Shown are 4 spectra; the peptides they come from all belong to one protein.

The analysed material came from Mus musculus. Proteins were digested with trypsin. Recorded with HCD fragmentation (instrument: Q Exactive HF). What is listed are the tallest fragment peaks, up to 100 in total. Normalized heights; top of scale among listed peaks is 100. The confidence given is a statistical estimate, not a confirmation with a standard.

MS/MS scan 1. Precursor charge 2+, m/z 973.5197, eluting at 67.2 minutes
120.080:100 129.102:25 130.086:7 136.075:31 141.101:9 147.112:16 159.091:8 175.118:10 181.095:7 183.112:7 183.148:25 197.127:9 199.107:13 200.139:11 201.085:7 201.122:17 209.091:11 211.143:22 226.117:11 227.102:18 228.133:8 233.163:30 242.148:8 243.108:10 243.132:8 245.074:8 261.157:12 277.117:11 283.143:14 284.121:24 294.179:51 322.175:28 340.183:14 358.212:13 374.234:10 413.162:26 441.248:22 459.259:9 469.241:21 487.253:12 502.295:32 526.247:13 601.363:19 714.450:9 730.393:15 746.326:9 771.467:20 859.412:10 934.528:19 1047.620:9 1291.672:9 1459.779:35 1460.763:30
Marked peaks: 120.080 is imm. F, 129.102 is y_1-H2O, 130.086 is y_1-NH3, 136.075 is imm. Y, 147.112 is y_1, 183.148 is int PL-CO, 199.107 is a_2, 200.139 is int NL-CO, 209.091 is b_2-H2O, 211.143 is int PL, 227.102 is b_2, 228.133 is int NL, 233.163 is int LF-CO, 243.108 is int GAN, 243.132 is int EL, 245.074 is int DE, 261.157 is int LF, 284.121 is int PAD, 322.175 is b_3-H2O, 340.183 is b_3, 358.212 is int PLF, 374.234 is y_3, 413.162 is int PADE, 459.259 is y_9-NH3++, 469.241 is b_4-H2O, 487.253 is b_4, 502.295 is y_5, 526.247 is int PADEL, 601.363 is y_6, 714.450 is y_7, 730.393 is y_14++, 771.467 is y_8, 934.528 is y_9, 1047.620 is y_10, 1291.672 is y_12, 1459.779 is y_14
Proposed peptide: EPLFPADELYGIVGANLK
Estimated confidence: 0.99

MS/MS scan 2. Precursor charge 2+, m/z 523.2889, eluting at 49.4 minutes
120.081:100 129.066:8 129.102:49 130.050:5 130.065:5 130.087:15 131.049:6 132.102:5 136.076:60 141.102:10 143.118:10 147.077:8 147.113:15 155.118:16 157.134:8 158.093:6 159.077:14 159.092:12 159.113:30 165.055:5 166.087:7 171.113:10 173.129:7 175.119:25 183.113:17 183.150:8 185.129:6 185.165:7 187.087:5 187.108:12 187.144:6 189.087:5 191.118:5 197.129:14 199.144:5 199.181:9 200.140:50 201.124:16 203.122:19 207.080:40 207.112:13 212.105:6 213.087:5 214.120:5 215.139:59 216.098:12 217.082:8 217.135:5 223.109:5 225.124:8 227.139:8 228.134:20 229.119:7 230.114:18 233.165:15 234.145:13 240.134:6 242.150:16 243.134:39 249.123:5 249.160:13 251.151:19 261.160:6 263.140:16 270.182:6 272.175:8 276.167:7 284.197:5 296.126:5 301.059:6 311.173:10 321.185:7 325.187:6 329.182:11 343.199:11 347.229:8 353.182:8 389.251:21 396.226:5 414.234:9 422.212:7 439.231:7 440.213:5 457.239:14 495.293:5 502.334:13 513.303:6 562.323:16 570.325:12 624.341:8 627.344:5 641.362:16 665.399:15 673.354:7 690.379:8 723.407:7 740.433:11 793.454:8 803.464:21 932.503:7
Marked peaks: 200.140 is a_2, 207.080 is y_2, 228.134 is b_2, 311.173 is b_3-H2O, 329.182 is b_3, 439.231 is b_4-H2O, 440.213 is b_4-NH3, 457.239 is b_4, 570.325 is b_5, 624.341 is b_6-NH3, 641.362 is b_6, 723.407 is b_7-NH3, 740.433 is b_7
Proposed peptide: NITQIAVVMG
Estimated confidence: 0.99

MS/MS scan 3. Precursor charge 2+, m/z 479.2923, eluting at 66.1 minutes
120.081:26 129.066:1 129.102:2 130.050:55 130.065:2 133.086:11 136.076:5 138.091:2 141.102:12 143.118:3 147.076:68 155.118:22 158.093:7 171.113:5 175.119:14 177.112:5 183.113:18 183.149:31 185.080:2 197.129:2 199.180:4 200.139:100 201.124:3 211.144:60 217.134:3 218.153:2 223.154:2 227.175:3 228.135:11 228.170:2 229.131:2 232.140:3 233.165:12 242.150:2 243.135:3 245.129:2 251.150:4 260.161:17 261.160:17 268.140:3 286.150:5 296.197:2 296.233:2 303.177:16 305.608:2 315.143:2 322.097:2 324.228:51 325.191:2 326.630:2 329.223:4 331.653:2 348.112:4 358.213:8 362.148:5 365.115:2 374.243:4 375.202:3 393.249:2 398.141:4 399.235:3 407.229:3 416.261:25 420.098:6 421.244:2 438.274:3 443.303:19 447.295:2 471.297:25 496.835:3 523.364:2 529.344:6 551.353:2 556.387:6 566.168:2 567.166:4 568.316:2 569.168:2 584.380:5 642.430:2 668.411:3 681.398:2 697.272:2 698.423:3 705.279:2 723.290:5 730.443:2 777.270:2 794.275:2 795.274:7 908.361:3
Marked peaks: 120.081 is imm. F, 129.066 is y_1-H2O, 130.050 is y_1-NH3, 147.076 is y_1, 200.139 is a_2, 228.135 is b_2, 242.150 is y_2-H2O, 243.135 is y_2-NH3, 260.161 is y_2, 324.228 is int IPL, 325.191 is b_3, 374.243 is int LLF, 407.229 is y_3, 421.244 is b_4-NH3, 438.274 is b_4, 471.297 is int PLLF, 523.364 is a_5, 551.353 is b_5, 584.380 is int PLLFL, 681.398 is b_6-NH3, 698.423 is b_6, 730.443 is y_6
Proposed peptide: NIPLLFLQ
Estimated confidence: 0.98

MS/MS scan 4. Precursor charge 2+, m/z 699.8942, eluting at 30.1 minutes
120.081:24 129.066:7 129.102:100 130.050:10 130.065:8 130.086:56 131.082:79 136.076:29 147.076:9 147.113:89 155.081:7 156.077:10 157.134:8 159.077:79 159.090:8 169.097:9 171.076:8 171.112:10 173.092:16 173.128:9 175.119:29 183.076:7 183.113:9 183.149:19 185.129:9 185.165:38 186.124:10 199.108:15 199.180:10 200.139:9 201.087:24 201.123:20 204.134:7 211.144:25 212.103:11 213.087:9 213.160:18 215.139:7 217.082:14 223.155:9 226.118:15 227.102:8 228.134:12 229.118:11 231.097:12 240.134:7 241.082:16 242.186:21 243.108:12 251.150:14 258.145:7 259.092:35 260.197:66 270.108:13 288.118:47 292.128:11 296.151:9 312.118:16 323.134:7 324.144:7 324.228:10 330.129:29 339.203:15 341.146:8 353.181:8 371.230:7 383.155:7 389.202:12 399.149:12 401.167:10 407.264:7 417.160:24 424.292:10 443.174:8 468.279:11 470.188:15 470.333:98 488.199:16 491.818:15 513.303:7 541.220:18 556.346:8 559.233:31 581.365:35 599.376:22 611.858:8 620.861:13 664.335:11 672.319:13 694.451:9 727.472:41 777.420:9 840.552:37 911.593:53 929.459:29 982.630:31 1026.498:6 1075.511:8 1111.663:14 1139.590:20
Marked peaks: 129.102 is y_1-H2O, 130.086 is y_1-NH3, 131.082 is a_2, 147.113 is y_1, 157.134 is int AL-CO, 159.077 is b_2, 173.092 is int AE-CO, 183.076 is int AE-H2O, 183.149 is int PI-CO, 185.129 is int AL, 199.108 is int EP-CO, 201.087 is int AE, 211.144 is int PI, 227.102 is int EP, 231.097 is int EE-CO, 240.134 is int KE-H2O, 241.082 is int EE-H2O, 242.186 is y_2-H2O, 258.145 is int KE, 259.092 is int EE, 260.197 is y_2, 270.108 is b_3-H2O, 288.118 is b_3, 312.118 is int AEE-H2O, 324.228 is int PII, 330.129 is int AEE, 371.230 is int LKE, 399.149 is b_4-H2O, 401.167 is int AEEA, 417.160 is b_4, 468.279 is int LKEP, 470.188 is b_5-H2O, 470.333 is y_4, 488.199 is b_5, 491.818 is y_9++, 541.220 is b_6-H2O, 559.233 is b_6, 581.365 is y_5-H2O, 599.376 is y_5, 611.858 is y_11-H2O++, 620.861 is y_11++, 672.319 is b_7, 727.472 is y_6, 840.552 is y_7, 911.593 is y_8, 929.459 is b_9, 982.630 is y_9, 1111.663 is y_10, 1139.590 is b_11
Proposed peptide: SAEEAALKEPIIK
Estimated confidence: 0.99

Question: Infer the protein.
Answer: Methylcrotonoyl-CoA carboxylase beta chain, mitochondrial (Mccc2, Q3ULD5).

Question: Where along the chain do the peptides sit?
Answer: NITQIAVVMG (205-214), EPLFPADELYGIVGANLK (309-326), NIPLLFLQ (395-402), SAEEAALKEPIIK (499-511).

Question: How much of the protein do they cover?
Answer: The protein has 563 residues and they cover 49 of them (9%).